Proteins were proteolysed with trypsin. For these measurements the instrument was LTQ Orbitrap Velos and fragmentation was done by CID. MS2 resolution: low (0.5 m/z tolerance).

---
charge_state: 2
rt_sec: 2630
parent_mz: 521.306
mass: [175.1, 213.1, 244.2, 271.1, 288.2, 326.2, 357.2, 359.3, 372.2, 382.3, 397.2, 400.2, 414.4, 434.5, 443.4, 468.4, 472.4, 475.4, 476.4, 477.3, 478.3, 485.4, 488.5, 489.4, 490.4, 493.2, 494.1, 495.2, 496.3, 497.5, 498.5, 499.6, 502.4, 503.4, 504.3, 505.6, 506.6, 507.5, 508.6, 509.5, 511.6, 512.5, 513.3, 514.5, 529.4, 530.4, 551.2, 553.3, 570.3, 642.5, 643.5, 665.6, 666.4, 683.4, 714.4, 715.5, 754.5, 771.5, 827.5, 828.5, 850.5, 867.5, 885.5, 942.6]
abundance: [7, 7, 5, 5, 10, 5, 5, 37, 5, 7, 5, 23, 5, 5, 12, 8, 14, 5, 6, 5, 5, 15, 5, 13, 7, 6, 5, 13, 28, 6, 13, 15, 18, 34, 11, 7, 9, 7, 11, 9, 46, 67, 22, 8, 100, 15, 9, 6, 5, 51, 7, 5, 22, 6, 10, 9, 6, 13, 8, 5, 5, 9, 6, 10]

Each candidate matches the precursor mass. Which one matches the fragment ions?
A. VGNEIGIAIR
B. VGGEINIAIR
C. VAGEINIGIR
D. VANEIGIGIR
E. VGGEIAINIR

A, namely VGNEIGIAIR. Counting the matched b and y ions gives 17 for A, 13 for B, 6 for C, 6 for D and 9 for E.

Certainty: 99%
Peak assignments:
| m/z | ion |
|---|---|
| 529.4 | y5+ |
| 512.5 | prec-H2O++ |
| 642.5 | y6+ |
| 359.3 | y3+ |
| 496.3 | b5-NH3+ |
| 400.2 | b4+ |
| 666.4 | b7-NH3+ |
| 530.4 | y5+ iso1 |
| 472.4 | y4+ |
| 771.5 | y7+ |
| 495.2 | b5-H2O+ |
| 443.4 | y8++ |
| 942.6 | y9+ |
| 288.2 | y2+ |
| 867.5 | b9+ |
| 382.3 | b4-H2O+ |
| 643.5 | y6+ iso1 |
| 175.1 | y1+ |
| 683.4 | b7+ |
| 497.5 | b5-NH3+ iso1 |
| 553.3 | b6-NH3+ |
| 885.5 | y8+ |
| 570.3 | b6+ |
| 850.5 | b9-NH3+ |
| 372.2 | a4+ |